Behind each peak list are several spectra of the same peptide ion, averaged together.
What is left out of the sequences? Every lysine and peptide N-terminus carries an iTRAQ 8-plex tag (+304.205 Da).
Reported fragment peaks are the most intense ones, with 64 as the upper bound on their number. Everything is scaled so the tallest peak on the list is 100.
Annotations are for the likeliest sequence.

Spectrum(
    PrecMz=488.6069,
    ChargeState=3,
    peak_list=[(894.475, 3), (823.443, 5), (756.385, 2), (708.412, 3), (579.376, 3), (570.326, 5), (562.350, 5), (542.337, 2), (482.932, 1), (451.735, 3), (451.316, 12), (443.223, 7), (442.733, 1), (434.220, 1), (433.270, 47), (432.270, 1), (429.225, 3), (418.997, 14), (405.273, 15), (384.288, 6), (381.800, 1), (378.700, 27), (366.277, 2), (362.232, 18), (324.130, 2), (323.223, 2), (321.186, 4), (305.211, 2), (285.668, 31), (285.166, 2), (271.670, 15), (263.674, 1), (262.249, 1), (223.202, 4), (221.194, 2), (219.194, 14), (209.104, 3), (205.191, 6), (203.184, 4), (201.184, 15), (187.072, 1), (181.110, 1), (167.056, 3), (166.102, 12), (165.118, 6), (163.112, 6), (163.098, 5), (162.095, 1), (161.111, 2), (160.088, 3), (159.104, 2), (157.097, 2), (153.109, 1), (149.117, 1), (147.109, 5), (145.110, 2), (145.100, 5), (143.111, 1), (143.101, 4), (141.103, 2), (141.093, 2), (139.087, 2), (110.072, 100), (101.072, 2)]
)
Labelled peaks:
- 110.072: immonium H
- 433.270: b2
- 285.668: b3++
- 378.700: b5++
- 362.232: b1
- 405.273: a2
- 451.316: y1
- 443.223: b6++
- 570.326: b3
- 562.350: y2-NH3
- 823.443: y4
- 321.186: b4++
- 209.104: internal-AH
- 708.412: y3
- 579.376: y2
- 894.475: y5
- 101.072: immonium Q
- 305.211: whole tag
- 756.385: b5
- 542.337: a3
- 324.130: internal-HAD
- 181.110: internal-AH-CO
- 482.932: parent-NH3+++
- 187.072: internal-AD
- 434.220: b6-H2O++
Leading candidate: GAHADEQK, 0.99
Modified residues: only the fixed ones; Chemical formula: C48[13C]14H102N18[15N]2O20; Calculated monoisotopic mass: 1462.7990 Da; Matched intensity: 65%; Backbone bonds with an ion: 7 of 7; From protein: Small heat shock protein IbpA (ibpA, P0C054); Location: 74-81; Order taken from the database: none

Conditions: organism=Escherichia coli. Spectra were acquired by HCD fragmentation.